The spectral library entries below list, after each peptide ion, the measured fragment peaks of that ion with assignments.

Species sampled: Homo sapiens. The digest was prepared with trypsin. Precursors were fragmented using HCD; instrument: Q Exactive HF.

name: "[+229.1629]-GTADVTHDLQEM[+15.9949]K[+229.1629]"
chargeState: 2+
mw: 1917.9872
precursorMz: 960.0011
mz: [110.071, 138.055, 158.136, 159.133, 175.119, 176.160, 186.153, 188.160, 204.087, 209.212, 209.218, 230.170, 230.176, 253.093, 259.197, 272.172, 273.212, 287.191, 292.194, 301.243, 344.213, 354.140, 360.244, 370.228, 376.275, 388.239, 431.281, 459.276, 459.312, 502.318, 513.756, 523.311, 570.345, 573.300, 574.303, 588.356, 645.376, 673.372, 699.386, 716.413, 730.392, 746.423, 756.410, 774.419, 829.497, 883.482, 884.982, 911.477, 918.996, 927.498, 928.001, 944.524, 982.473, 1026.504, 1081.584, 1139.588, 1182.631, 1267.649, 1281.698, 1396.684, 1479.729, 1679.851, 1696.873, 1697.873]
I: [8, 7, 3, 3, 3, 3, 4, 6, 3, 8, 4, 60, 5, 5, 3, 4, 12, 7, 4, 9, 4, 6, 8, 5, 21, 12, 8, 12, 29, 7, 13, 3, 4, 4, 100, 16, 7, 23, 5, 10, 6, 5, 7, 22, 30, 9, 5, 7, 4, 3, 33, 17, 3, 34, 8, 7, 8, 11, 8, 7, 3, 4, 6, 10]
annotation: ["Imm-H", null, null, null, null, null, null, null, null, null, null, "whole tag", null, "HD internal", "a(1)+", null, null, "b(1)+", null, null, null, "THD internal", "a(2)+", "b(2)-H2O+", "y(1)+", "b(2)+", "a(3)+", "b(3)+", "y(2)-CH4SO+", null, "b(8)++", "y(2)+", null, "y(7)++", "b(4)+", "y(3)-CH4SO+", "a(5)+", "b(5)+", null, "y(4)-CH4SO+", null, "a(6)+", "b(6)-H2O+", "b(6)+", "y(5)-CH4SO+", "a(7)+", null, "b(7)+", null, null, "p-CH4SO++", "y(6)-CH4SO+", null, "b(8)+", "y(7)-CH4SO+", "b(9)+", "y(8)-CH4SO+", "b(10)+", "y(9)-CH4SO+", "b(11)+", "b(12)-CH4SO+", null, null, null]
Conf.: 0.99